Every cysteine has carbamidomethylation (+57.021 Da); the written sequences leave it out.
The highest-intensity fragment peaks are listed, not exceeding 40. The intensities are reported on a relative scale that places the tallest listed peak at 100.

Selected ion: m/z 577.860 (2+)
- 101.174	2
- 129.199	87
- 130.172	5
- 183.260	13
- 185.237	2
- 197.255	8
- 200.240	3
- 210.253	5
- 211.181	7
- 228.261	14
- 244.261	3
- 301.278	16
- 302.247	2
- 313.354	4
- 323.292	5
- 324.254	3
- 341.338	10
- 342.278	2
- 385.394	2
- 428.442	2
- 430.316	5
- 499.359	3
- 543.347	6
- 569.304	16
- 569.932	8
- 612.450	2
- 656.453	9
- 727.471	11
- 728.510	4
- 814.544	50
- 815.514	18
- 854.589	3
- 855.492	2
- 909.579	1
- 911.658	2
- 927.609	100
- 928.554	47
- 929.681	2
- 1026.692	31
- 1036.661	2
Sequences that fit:
1) KVISALLEGPK | 60%
Explained peaks: none

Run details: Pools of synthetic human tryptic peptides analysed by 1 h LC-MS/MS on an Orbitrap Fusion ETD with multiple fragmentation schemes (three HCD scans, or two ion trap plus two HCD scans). Ions fragmented via HCD. Sample: chemically synthesised peptides.